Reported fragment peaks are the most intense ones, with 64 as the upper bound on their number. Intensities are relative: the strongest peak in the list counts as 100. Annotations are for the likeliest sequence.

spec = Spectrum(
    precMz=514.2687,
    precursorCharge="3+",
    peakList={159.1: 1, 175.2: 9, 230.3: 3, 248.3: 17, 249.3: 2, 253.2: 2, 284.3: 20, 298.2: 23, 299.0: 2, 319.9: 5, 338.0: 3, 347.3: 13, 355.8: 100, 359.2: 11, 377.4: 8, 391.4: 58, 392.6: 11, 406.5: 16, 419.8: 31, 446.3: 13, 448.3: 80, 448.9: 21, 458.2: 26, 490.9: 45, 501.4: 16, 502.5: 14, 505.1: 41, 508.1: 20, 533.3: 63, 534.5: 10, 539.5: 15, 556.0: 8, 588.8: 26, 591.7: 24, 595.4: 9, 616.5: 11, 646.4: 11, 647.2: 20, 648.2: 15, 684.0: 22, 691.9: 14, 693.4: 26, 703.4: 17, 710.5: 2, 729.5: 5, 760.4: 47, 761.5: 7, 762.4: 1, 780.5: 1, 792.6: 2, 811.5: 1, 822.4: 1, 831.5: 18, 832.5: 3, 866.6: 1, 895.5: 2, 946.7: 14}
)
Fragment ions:
- 175.2: y1
- 347.3: y3
- 446.3: y4
- 533.3: y5
- 646.4: y6
- 703.4: y7
- 760.4: y8
- 831.5: y9
- 591.7: y12^2+
- 359.2: b1
- 458.2: b2
- 595.4: b3
- 298.2: b3^2+
- 710.5: b4
- 355.8: b4^2+
- 391.4: b5^2+
- 419.8: b6^2+
- 895.5: b7
- 448.3: b7^2+
- 505.1: b8^2+
- 684.0: b12^2+
- 539.5: b9-H2O^2+
- 534.5: y5 isotope
- 761.5: y8 isotope
- 832.5: y9 isotope
Peptide: [TMT6plex]-EVHDAGGISVGDR
Conf.: 99%
Mods: a TMT 6/10/11-plex tag on the N-terminus | Mass error: -0.1 ppm | Intensity explained: 65% | Bond coverage: 11 of 12 | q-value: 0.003 | Protein: Peptidoglycan D,D-transpeptidase FtsI (ftsI, P0AD69) | Observed mass: 1539.784 Da | Order not shown by the fragments: G11-D12

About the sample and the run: The sample derives from Escherichia coli. The sample: strain: K-12 ΔrseA ΔrseP (KK377); material: cells; extract: membrane fraction; medium: L broth with 0.4% glucose, 1 mM IPTG, 1 mM cAMP; time: mid-log phase; method: TMT 6-plex, SPS-MS3, Orbitrap Fusion Lumos, CID ion trap MS2; tmt channels: RseP wild type and RseP(E23Q) mutant, 3 replicates each. The proteins were cleaved with trypsin. MS2 resolution: low (0.5 m/z tolerance).